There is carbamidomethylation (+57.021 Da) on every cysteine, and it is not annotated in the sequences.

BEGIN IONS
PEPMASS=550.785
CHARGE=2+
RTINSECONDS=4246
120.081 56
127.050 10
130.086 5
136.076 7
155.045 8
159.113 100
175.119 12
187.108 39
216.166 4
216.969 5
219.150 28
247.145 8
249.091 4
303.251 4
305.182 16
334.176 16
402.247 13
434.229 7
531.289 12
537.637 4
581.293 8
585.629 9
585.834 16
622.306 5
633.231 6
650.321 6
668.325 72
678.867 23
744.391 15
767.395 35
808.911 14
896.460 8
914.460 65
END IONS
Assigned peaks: 120.08 -> immonium F, 130.09 -> y1-17, 159.11 -> a2, 187.11 -> b2, 219.15 -> int VF-28, 247.15 -> int VF, 305.18 -> y3, 334.18 -> b3, 434.23 -> y4, 581.29 -> y5, 650.32 -> y6-18, 668.33 -> y6, 767.40 -> y7, 896.46 -> y8-18, 914.46 -> y8
Possible identities:
* SVFVSFEGTK | confident
Chemical formula: C51H77N11O16; Calculated monoisotopic mass: 1099.5550 Da; Share of listed intensity explained: 73%; Backbone bonds with an ion: 6 of 9; Precursor neutral mass: 1099.555 Da; Order not fixed by the main ion series: S1-V2, G8-K10

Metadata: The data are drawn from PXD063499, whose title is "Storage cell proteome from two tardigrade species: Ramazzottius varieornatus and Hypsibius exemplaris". The study covers Ramazzottius varieornatus and Hypsibius exemplaris. Sample conditions: material: storage cells; treatment: starved 48 h. For digestion, trypsin was used. Peptides were fragmented with HCD and the spectra were recorded on Orbitrap Exploris 480.